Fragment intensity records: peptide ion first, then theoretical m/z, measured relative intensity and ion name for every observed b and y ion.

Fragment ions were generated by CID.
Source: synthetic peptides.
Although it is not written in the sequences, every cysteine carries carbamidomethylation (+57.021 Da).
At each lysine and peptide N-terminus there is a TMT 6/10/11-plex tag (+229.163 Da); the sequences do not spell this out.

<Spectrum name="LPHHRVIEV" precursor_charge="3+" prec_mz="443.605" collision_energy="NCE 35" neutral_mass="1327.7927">
<mz>606.364 541.843 376.724 577.366 615.382 485.301 343.254 752.441 289.187 435.767 357.716 247.129 493.780</mz>
<rel>100 40 27 24 16 14 13 12 9 7 3 2 1</rel>
<assignment>"b8++" "b7++" "y6++" "b3+" "y5+" "b6++" "b1+" "y6+" "b3++" "b5++" "b4++" "y2+" "y8++"</assignment>
</Spectrum>

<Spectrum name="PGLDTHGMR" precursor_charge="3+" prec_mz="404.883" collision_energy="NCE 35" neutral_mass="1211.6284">
<mz>301.147 612.355 363.181 250.624 384.244 500.240 713.403 497.328 425.735 519.766 175.119 306.159 358.661 454.245 443.714 601.287 327.223</mz>
<rel>100 68 48 25 15 10 10 9 7 6 4 4 4 4 3 3 1</rel>
<assignment>"y5++" "b4+" "y3+" "y4++" "b2+" "y4+" "b5+" "b3+" "b6++" "b8++" "y1+" "y2+" "y6++" "b7++" "y8++" "y5+" "b1+"</assignment>
</Spectrum>

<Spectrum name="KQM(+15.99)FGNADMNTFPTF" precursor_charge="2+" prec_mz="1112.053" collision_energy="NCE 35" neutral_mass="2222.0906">
<mz>930.463 856.929 806.405 683.863 857.386 1366.719 1029.513 1859.918 364.187 749.383 862.522 1497.759 1251.692 1712.850 511.255 587.428 978.989 1009.591 1611.802 626.350 715.487 1180.655 1066.612</mz>
<rel>100 51 39 33 31 25 24 22 12 10 10 10 8 8 6 6 6 6 6 4 4 4 2</rel>
<assignment>"b12++" "b11++" "b10++" "b8++" "y7+" "b8+" "b14++" "b12+" "y3+" "b9++" "b3+" "b9+" "b7+" "b11+" "y4+" "b1+" "b13++" "b4+" "b10+" "b7++" "b2+" "b6+" "b5+"</assignment>
</Spectrum>

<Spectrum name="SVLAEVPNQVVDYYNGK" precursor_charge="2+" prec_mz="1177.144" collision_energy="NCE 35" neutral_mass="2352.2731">
<mz>1525.785 729.434 828.503 873.467 529.355 600.392 1480.821 988.494 1624.853 1087.562 416.271 710.403 1266.725 1753.896 1824.933 547.340 1365.794 433.297 1039.599 1186.631 1643.884 1938.017 376.276 925.556 1314.689 1428.732 1806.948 1920.990 1978.012</mz>
<rel>100 81 73 34 22 20 17 15 15 12 11 8 7 7 7 6 6 4 3 3 3 3 2 2 2 2 2 2 1</rel>
<assignment>"y11+" "b5+" "b6+" "y5+" "b3+" "b4+" "b12+" "y6+" "y12+" "y7+" "b2+" "y4+" "b10+" "y13+" "y14+" "y3+" "b11+" "y2+" "b8+" "y8+" "b13+" "y15+" "y1+" "b7+" "y9+" "y10+" "b14+" "b15+" "b16+"</assignment>
</Spectrum>

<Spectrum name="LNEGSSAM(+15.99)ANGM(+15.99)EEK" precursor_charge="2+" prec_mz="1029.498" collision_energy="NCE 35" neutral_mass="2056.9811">
<mz>586.340 838.418 888.462 952.461</mz>
<rel>100 100 100 100</rel>
<assignment>"b3+" "y5+" "b7+" "y6+"</assignment>
</Spectrum>

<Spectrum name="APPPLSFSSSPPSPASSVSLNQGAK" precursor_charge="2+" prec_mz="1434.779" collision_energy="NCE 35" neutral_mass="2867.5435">
<mz>1284.679 1668.912 1200.646 1387.774 946.552 1755.944 746.436 1187.626 1236.153 1571.859 1930.008 504.334 834.960 1219.684 1474.806 1842.976 632.393 792.482 859.520 939.550 1026.582 1045.620 1113.614 1132.652 1481.784 1649.874 1923.006</mz>
<rel>100 35 12 11 8 5 4 4 4 4 4 3 3 3 3 3 2 2 2 2 2 2 2 2 2 1 1</rel>
<assignment>"y24++" "y15+" "b10+" "y12+" "y7+" "y16+" "y5+" "y22++" "y23++" "y14+" "y18+" "y3+" "y15++" "y10+" "y13+" "y17+" "y4+" "b6+" "y6+" "b7+" "b8+" "y8+" "b9+" "y9+" "b13+" "b15+" "b18+"</assignment>
</Spectrum>

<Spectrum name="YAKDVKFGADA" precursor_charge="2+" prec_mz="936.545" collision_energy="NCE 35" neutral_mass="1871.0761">
<mz>892.021 696.945 834.508 770.479 798.990 821.529 837.467 740.432 1035.624 1051.562 393.234 704.914 1479.857</mz>
<rel>100 9 9 8 6 5 3 2 2 2 1 1 1</rel>
<assignment>"b10++" "b6++" "b9++" "b7++" "b8++" "b3+" "y6+" "y10++" "b5+" "y8+" "b1+" "y9++" "y10+"</assignment>
</Spectrum>

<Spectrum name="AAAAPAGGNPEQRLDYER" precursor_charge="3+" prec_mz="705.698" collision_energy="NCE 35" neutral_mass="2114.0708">
<mz>824.934 970.987 467.225 979.496 514.319 907.943 801.387 443.282 490.251 910.494 872.424 1136.590 372.244 906.466 301.207 836.906 603.299 682.409 739.430 796.451 582.252 688.831 695.336 710.878 767.420 660.321 752.861 304.162 611.371 717.342</mz>
<rel>100 50 37 33 29 19 17 16 14 13 12 9 7 7 6 6 5 5 5 5 4 4 3 3 3 2 2 1 1 1</rel>
<assignment>"b15++" "b17++" "y3+" "y7+" "b4+" "y17++" "y14++" "b3+" "y7++" "b9+" "y16++" "b11+" "b2+" "b16++" "b1+" "y15++" "y9++" "b6+" "b7+" "b8+" "y4+" "y11++" "y5+" "b13++" "b14++" "y10++" "y13++" "y2+" "b5+" "y12++"</assignment>
</Spectrum>

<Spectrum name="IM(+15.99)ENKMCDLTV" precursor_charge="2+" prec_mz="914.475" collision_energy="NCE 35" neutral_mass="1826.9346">
<mz>748.869 855.935 805.411 1209.617 343.254 691.356 611.340 619.332 1090.633 1485.695 1609.815 545.820 669.833 733.375 1095.574 1338.660 490.290 1221.674</mz>
<rel>100 49 31 11 8 7 5 4 4 4 4 3 3 3 3 3 1 1</rel>
<assignment>"b8++" "b10++" "b9++" "y8+" "b1+" "b7++" "b6++" "b3+" "b5+" "y10+" "b9+" "b5++" "y9++" "b4+" "y7+" "y9+" "b2+" "b6+"</assignment>
</Spectrum>